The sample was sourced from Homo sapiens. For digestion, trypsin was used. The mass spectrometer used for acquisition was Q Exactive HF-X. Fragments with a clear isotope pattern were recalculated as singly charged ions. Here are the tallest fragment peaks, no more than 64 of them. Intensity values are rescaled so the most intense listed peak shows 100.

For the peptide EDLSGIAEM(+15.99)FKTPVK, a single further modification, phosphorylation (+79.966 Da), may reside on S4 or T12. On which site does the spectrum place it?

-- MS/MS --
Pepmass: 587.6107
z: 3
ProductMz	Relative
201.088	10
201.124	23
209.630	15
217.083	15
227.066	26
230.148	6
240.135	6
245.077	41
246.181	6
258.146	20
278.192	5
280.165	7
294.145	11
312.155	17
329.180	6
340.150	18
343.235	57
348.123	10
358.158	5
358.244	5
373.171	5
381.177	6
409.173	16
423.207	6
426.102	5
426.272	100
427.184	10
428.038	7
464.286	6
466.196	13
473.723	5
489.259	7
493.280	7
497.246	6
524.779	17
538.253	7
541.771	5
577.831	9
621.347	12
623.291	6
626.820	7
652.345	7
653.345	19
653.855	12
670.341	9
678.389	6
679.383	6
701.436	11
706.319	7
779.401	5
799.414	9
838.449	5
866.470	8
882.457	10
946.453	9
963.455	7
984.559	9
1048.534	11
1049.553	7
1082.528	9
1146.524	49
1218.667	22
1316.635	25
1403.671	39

The residue carrying it is T12: EDLSGIAEM(+15.99)FKT(+79.97)PVK. Judged by y7 at 946.453, y9 at 1146.524 and y11 at 1316.635, the fit is to T12 and not to S4.

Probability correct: 99%
Matched peaks:
426.272 y4-H3PO4
343.235 y3
1146.524 y9
245.077 b2
1403.671 y12
227.066 b2-H2O
1316.635 y11
201.124 LS internal
1218.667 y11-H3PO4
258.146 LSG internal
653.345 y12-H3PO4²⁺
340.150 b3-H2O
524.779 y9-H3PO4²⁺
217.083 a2
701.436 y6-H3PO4
201.088 AE internal
348.123 AEM(+15.99) internal
427.184 b4-H2O
946.453 y7
799.414 y6
1082.528 y9-CH4SO
489.259 y8-H3PO4²⁺
538.253 y8²⁺
652.345 y5
246.181 y2
329.180 SGIA internal
423.207 M(+15.99)FK internal
240.135 LSG-H2O internal
373.171 DLSG internal
473.723 y7²⁺
358.158 b3